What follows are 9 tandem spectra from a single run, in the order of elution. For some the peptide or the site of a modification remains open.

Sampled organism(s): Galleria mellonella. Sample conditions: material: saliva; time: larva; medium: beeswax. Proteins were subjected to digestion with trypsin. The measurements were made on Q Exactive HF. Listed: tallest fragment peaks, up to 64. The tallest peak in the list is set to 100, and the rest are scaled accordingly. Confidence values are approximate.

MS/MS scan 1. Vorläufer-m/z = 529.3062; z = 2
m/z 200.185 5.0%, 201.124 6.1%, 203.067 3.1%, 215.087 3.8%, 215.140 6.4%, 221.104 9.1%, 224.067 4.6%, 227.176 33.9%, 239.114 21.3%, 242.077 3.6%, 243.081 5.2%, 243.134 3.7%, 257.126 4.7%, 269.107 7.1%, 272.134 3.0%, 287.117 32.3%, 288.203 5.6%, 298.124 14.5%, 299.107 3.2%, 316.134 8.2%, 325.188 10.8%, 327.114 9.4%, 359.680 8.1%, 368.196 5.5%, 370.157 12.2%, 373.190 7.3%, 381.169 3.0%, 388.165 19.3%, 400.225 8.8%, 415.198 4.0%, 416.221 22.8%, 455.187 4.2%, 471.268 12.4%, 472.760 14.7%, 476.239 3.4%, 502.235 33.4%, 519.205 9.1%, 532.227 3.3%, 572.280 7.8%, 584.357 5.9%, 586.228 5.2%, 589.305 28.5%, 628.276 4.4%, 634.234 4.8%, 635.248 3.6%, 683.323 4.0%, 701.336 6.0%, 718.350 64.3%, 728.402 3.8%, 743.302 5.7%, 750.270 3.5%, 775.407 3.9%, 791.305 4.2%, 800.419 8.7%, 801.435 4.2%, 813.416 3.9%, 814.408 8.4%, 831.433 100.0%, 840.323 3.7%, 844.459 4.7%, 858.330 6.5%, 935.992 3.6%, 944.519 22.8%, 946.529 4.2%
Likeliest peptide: LLLED(cam)NKR (confidence 0.50); or LLLEDNK(cam)R (confidence 0.25); or another sequence or form (confidence 0.25)
Positional isomers that this scan does not fully resolve.
Peak labels (top candidate):
  215.140 int LE-28
  227.176 b2
  243.134 int LE
  359.680 y5^2
  415.198 int D(cam)NK
  416.221 y6^2
  472.760 y7^2
  572.280 y4-17
  589.305 y4
  718.350 y5
  813.416 y6-18
  814.408 y6-17
  831.433 y6
  944.519 y7

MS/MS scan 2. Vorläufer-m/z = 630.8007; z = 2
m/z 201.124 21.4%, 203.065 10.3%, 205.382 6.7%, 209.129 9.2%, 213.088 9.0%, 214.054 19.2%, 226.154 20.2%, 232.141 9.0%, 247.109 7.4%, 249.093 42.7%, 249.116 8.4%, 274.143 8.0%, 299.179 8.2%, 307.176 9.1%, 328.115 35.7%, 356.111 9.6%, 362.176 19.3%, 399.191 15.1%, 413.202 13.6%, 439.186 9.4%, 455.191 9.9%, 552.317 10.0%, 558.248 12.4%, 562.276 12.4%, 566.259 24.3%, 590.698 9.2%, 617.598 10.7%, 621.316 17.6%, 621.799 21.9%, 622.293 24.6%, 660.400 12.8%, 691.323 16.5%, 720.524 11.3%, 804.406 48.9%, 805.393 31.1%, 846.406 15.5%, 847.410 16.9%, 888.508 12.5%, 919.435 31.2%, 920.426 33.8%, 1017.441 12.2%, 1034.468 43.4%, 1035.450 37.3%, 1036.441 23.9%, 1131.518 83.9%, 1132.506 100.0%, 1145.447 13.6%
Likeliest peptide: KPDDIENLC(cam)R at M+1 (confidence 0.45); or another sequence or form (confidence 0.55)
Peak labels:
  209.129 b2-17
  226.154 b2
  328.115 int PDD
  439.186 b4-17
  562.276 y4
  566.259 y9^2
  621.799 precursor-17^2
  691.323 y5
  804.406 y6
  919.435 y7
  1017.441 y8-17
  1034.468 y8
  1131.518 y9

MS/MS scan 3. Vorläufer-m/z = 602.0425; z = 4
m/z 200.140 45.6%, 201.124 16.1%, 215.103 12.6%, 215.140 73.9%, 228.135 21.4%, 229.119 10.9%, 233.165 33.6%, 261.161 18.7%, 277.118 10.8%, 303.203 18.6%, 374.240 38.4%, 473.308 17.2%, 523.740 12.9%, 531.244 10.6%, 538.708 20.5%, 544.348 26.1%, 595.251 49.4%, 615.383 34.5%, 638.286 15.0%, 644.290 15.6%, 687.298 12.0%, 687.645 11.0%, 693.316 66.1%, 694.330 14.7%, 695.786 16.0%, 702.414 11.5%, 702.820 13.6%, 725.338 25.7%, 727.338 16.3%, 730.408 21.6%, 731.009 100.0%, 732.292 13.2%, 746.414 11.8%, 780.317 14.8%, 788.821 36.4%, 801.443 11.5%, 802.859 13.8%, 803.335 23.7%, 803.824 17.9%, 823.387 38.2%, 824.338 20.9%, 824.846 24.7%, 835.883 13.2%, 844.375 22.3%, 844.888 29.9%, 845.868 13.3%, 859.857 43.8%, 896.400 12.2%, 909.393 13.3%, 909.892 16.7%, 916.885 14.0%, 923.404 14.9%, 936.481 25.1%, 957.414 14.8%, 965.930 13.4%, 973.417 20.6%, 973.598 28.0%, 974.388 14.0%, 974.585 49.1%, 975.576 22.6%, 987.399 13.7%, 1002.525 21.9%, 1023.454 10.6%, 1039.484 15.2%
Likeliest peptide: TIIFENPHGAAVDSNADAAVAGVK with a calcium ion in place of two protons (+37.947 Da) (unlocalised) (confidence 0.90)
Peak labels:
  215.140 b2
  228.135 int VAG
  303.203 y3
  374.240 y4
  473.308 y5
  544.348 y6
  615.383 y7
  644.290 y20^3
  693.316 y21^3
  727.338 y16^2
  730.408 y8
  731.009 y22^3
  801.443 y9
  802.859 b15^2
  835.883 y18-17^2
  957.414 y20-17^2
  965.930 y20^2
  1002.525 y11
  1039.484 y21^2

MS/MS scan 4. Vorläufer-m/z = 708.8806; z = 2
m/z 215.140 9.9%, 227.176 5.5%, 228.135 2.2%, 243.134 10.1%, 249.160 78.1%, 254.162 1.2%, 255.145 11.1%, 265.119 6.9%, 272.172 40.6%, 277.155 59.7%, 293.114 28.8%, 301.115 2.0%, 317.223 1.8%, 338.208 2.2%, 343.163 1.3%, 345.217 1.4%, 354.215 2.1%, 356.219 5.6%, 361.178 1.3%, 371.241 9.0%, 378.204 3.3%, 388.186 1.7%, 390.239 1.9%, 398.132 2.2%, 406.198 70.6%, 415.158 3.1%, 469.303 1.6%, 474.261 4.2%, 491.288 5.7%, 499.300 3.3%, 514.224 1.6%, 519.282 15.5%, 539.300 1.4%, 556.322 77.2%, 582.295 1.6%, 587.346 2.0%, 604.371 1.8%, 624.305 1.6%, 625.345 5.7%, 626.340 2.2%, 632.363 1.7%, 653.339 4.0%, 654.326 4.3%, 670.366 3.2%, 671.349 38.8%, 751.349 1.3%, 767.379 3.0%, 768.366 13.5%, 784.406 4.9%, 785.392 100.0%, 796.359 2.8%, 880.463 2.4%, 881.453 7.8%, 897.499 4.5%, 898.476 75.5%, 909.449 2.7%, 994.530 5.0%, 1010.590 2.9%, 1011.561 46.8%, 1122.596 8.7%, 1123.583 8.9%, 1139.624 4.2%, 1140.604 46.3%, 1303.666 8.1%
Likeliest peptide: IYELLNN(deam)GQVPR (confidence 0.99)
Peak labels:
  215.140 int EL-28
  227.176 int LL
  228.135 int LN
  243.134 int EL
  249.160 a2
  254.162 y2-18
  255.145 y2-17
  265.119 int YE-28
  272.172 y2
  277.155 b2
  293.114 int YE
  301.115 int N(deam)GQ
  338.208 int ELL-18
  343.163 int LNN(deam)
  354.215 y3-17
  356.219 int ELL
  371.241 y3
  378.204 a3
  388.186 b3-18
  406.198 b3
  415.158 int NN(deam)GQ
  491.288 a4
  499.300 y4
  519.282 b4
  539.300 y5-17
  556.322 y5
  604.371 a5
  632.363 b5
  654.326 y6-17
  671.349 y6
  768.366 y7-17
  785.392 y7
  881.453 y8-17
  898.476 y8
  994.530 y9-17
  1011.561 y9
  1122.596 y10-18
  1123.583 y10-17
  1140.604 y10
  1303.666 y11

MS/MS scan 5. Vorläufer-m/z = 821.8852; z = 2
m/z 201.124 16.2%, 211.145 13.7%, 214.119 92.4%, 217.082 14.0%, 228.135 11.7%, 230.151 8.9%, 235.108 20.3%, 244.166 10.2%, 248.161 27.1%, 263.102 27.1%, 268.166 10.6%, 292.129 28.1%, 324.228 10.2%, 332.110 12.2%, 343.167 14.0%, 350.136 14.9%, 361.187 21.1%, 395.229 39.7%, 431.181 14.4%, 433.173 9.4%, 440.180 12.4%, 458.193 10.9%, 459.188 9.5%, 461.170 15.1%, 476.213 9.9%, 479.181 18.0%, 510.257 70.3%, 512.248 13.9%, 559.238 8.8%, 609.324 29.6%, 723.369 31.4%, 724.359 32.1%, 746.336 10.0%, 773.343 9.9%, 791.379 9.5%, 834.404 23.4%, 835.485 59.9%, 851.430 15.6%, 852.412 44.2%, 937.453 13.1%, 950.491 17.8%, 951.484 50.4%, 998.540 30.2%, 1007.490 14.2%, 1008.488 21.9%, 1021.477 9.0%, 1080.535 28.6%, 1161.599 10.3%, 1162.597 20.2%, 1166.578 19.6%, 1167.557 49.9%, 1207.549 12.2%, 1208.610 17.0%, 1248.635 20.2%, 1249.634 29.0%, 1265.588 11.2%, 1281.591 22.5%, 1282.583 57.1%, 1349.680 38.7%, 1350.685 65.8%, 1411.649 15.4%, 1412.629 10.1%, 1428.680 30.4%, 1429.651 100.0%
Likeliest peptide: NVFDSEVQ(deam)NVDFTK (confidence 0.50); or NVFDSEVQN(deam)VDFTK (confidence 0.45)
Positional isomers that this scan does not fully resolve.
Peak labels (top candidate):
  214.119 b2
  217.082 int SE
  230.151 y2-18
  235.108 int FD-28
  248.161 y2
  263.102 int FD
  332.110 int DSE
  350.136 int FDS
  361.187 b3
  395.229 y3
  431.181 int DSEV
  459.188 b4-17
  476.213 b4
  479.181 int FDSE
  510.257 y4
  609.324 y5
  723.369 y6
  773.343 b7-18
  834.404 y7-18
  852.412 y7
  951.484 y8
  1167.557 y10
  1282.583 y11
  1411.649 y12-18
  1412.629 y12-17
  1429.651 y12

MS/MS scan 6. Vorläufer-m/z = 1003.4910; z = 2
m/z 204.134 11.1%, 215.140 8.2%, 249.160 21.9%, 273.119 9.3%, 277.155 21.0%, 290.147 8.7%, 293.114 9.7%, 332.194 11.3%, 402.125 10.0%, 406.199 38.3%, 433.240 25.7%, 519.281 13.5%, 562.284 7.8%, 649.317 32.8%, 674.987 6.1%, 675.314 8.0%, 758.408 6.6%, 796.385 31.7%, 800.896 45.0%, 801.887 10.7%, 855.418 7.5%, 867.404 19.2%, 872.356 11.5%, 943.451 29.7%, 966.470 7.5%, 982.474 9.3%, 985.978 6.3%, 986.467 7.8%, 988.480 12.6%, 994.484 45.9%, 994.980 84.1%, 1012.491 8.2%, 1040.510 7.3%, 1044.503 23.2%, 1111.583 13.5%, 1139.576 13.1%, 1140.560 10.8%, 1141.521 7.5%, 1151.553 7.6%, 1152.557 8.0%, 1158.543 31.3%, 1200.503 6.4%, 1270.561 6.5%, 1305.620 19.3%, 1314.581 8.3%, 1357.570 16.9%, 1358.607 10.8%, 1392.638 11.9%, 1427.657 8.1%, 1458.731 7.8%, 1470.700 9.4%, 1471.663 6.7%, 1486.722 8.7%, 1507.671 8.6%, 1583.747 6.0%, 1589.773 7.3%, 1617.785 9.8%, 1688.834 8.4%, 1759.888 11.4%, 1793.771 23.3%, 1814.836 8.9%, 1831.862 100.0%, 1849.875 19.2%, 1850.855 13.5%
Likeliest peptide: unidentified

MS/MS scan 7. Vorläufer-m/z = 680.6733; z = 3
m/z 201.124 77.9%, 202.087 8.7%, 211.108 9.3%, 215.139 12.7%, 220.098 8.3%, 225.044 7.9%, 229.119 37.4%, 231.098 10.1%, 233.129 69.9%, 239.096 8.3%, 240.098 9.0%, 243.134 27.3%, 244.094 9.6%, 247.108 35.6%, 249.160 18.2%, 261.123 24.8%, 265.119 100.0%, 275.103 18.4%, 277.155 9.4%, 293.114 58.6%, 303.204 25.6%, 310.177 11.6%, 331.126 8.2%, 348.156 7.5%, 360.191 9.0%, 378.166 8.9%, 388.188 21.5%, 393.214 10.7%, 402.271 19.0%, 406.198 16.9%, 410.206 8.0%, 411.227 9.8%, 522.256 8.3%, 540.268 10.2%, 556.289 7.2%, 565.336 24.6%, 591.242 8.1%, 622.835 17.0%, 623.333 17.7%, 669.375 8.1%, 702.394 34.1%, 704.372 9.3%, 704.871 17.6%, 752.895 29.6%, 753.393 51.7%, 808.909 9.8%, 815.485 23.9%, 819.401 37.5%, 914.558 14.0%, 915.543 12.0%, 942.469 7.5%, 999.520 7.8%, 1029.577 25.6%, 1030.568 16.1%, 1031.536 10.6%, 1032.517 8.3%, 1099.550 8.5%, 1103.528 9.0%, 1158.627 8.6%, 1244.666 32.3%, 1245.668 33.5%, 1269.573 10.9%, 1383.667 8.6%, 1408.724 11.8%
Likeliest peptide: EYLEPYSQ(deam)DVLHYVGVK (confidence 0.95)
Peak labels:
  215.139 int LE-28
  233.129 int PY-28
  243.134 int LE
  249.160 int YL-28
  261.123 int PY
  265.119 a2
  275.103 b2-18
  277.155 int YL
  293.114 b2
  303.204 y3
  348.156 int PYS
  388.188 b3-18
  402.271 y4
  406.198 b3
  565.336 y5
  623.333 y11^2
  702.394 y6
  704.871 y12^2
  753.393 y13^2
  808.909 y14-18^2
  815.485 y7
  914.558 y8
  1029.577 y9
  1158.627 y10
  1245.668 y11
  1408.724 y12

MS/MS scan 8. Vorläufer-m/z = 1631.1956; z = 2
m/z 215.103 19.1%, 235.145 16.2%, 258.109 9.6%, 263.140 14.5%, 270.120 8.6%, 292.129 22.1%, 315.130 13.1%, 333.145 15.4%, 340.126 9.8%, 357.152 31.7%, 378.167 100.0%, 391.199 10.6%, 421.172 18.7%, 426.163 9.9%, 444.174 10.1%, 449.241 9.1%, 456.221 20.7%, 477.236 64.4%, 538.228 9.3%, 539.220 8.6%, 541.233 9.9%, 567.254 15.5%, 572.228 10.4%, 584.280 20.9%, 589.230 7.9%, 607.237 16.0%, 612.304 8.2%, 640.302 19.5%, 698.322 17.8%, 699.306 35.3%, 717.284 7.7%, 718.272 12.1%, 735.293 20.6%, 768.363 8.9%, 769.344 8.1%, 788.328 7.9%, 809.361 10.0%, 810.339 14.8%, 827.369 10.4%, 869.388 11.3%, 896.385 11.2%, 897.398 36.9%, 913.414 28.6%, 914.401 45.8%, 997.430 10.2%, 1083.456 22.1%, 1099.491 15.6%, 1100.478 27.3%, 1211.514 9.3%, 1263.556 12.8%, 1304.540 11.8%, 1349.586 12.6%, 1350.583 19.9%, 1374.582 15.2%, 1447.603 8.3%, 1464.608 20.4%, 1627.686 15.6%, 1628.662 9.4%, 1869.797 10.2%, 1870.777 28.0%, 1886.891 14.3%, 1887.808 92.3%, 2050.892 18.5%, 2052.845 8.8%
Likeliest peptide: DVYVYQEGEQYPYYNSYWSQN(deam)QVSNH (confidence 0.95)
Peak labels:
  215.103 b2
  235.145 int VY-28
  258.109 int QE
  263.140 int VY
  270.120 y2
  292.129 int YQ
  315.130 int QEG
  340.126 y3-17
  357.152 y3
  378.167 b3
  391.199 int VYQ
  421.172 int YQE
  444.174 int QEGE
  449.241 a4
  456.221 y4
  477.236 b4
  538.228 int PYYN
  567.254 y5-17
  584.280 y5
  612.304 a5
  640.302 b5
  699.306 y6
  768.363 b6
  788.328 int PYYNSY
  809.361 y7-18
  810.339 y7-17
  827.369 y7
  896.385 y8-18
  897.398 b7
  914.401 y8
  1083.456 b9
  1100.478 y9
  1211.514 b10
  1263.556 y10
  1350.583 y11
  1374.582 b11
  1447.603 y12-17
  1464.608 y12
  1627.686 y13
  1869.797 y15-18
  1870.777 y15-17
  1887.808 y15
  2050.892 y16

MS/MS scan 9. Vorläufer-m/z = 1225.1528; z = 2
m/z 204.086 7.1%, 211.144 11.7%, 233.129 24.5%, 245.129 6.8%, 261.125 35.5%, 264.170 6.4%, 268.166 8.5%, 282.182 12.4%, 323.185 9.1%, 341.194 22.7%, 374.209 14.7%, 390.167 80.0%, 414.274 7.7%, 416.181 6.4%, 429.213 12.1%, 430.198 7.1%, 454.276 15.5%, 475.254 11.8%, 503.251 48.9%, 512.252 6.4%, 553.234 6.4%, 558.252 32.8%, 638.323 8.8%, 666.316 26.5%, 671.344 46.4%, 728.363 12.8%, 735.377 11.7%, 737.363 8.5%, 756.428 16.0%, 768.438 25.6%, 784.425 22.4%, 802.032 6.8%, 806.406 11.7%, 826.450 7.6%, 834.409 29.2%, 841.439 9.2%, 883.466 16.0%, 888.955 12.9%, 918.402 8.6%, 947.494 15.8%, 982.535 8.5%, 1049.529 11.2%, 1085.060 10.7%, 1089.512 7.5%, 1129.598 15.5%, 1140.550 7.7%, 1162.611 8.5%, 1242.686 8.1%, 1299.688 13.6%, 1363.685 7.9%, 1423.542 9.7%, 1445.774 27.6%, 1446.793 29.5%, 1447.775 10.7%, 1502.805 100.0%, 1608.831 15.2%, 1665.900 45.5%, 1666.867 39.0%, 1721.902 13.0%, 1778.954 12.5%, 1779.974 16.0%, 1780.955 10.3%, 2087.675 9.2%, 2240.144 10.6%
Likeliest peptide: IPAPYEIYPYLFVDSNILH(cam)K (confidence 0.70); or another sequence or form (confidence 0.30)
Peak labels:
  211.144 b2
  264.170 b3-18
  282.182 b3
  323.185 y2-18
  341.194 y2
  374.209 int IYP
  390.167 int PYE
  416.181 int VDSN
  429.213 int PAPY
  430.198 int DSNI
  454.276 y3
  475.254 int LFVD
  503.251 int PYEI
  666.316 int PYEIY
  671.344 b6
  735.377 int PYLFVD
  756.428 a7
  768.438 y6
  784.425 b7
  883.466 y7
  947.494 b8
  982.535 y8
  1129.598 y9
  1242.686 y10
  1502.805 y12
  1778.954 y14